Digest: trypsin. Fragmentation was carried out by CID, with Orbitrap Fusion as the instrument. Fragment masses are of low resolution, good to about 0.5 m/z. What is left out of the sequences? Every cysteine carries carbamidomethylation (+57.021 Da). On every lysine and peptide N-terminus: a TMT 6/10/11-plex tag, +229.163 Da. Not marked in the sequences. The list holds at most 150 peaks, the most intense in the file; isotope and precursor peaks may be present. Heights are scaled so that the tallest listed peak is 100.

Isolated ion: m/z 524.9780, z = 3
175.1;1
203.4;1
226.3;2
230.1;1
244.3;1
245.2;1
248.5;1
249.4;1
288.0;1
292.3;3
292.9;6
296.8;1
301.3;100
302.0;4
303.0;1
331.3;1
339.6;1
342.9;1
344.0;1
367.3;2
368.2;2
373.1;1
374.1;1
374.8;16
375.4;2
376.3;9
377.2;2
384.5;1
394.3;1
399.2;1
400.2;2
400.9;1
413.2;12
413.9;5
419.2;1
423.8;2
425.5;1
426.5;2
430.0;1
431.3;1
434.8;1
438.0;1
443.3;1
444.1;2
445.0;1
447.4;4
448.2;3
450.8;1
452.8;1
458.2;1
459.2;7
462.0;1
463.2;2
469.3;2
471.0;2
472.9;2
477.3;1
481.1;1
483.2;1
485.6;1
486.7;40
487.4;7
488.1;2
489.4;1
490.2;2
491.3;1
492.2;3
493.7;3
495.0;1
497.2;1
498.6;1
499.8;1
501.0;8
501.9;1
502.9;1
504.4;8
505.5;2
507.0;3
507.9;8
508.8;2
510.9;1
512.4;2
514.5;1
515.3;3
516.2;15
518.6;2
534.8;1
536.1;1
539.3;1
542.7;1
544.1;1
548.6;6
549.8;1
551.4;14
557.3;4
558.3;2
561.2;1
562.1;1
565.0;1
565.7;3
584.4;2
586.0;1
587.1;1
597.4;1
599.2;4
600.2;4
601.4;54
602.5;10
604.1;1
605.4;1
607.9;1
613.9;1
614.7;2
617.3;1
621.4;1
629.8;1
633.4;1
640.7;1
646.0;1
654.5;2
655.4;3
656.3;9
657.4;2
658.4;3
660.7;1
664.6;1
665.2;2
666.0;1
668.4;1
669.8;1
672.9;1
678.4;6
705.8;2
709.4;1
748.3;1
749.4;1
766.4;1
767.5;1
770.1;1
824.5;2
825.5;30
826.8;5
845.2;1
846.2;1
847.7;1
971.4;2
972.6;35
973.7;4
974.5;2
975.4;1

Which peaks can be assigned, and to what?
| m/z | ion |
|---|---|
| 301.3 | y3++ |
| 601.4 | y3+ |
| 486.7 | b6++ |
| 972.6 | b6+ |
| 825.5 | b5+ |
| 374.8 | y4++ |
| 413.2 | b5++ |
| 602.5 | y3+ M+1 |
| 376.3 | y1+ |
| 504.4 | y2+ |
| 678.4 | b4+ |
| 973.7 | b6+ M+1 |
| 515.3 | b3+ |
| 584.4 | y3-NH3+ |
| 505.5 | y2+ M+1 |
| 377.2 | y1+ M+1 |

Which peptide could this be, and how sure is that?
TLAYFFPQK [99%]

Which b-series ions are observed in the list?
b3, b4, b5 and b6.